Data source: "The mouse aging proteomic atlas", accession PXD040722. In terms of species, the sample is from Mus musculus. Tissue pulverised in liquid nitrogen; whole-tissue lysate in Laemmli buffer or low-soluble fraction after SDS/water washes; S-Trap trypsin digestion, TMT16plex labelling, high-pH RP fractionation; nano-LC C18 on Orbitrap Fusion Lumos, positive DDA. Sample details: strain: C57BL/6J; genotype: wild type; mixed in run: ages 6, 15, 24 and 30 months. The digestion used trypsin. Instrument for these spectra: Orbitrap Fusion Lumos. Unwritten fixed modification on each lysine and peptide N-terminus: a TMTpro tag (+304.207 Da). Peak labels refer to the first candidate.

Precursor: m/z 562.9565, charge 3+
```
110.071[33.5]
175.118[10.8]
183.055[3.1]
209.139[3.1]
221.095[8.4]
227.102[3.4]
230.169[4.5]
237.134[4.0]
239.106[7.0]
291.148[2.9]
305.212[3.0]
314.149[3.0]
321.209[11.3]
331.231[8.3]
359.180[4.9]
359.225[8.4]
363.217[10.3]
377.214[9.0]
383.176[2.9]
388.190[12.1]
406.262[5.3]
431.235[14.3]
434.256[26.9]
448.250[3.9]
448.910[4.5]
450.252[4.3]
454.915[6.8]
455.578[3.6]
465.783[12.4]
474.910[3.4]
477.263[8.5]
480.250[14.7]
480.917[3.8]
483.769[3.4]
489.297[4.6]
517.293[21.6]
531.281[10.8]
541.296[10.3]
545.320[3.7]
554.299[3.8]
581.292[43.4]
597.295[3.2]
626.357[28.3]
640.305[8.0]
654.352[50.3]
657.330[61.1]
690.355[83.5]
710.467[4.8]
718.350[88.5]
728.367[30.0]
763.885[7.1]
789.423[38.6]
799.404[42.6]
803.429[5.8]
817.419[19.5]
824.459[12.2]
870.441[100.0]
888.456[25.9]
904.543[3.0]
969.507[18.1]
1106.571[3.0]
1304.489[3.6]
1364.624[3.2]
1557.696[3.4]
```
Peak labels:
  175.118 y1
  431.235 y4
  657.330 y6
  728.367 y7
  799.404 y8
  870.441 y9
  969.507 y10
  1106.571 y11
  434.256 b1
  581.292 b2
  718.350 b3
  817.419 b4
  888.456 b5
  480.250 b6++
  640.305 y6-NH3
  517.293 b2-CH4SO
  654.352 b3-CH4SO
  824.459 b5-CH4SO
  406.262 a1
  690.355 a3
  789.423 a4
  209.139 HV-CO internal
  227.102 PE internal
  237.134 HV internal
  110.071 imm H
  305.212 tag ion
Top candidate: EM[+15.9949]HVAAAPEANAR
Probability: 0.99
Other possibilities: none in contention
Molecular formula: C64[13C]7H116N20[15N]2O23S | Calculated monoisotopic mass: 1685.8480 Da | Share of listed intensity explained: 76% | Backbone bonds with an ion: 9 of 12 | Residues whose order the peaks leave open: P8-E9, A10-A12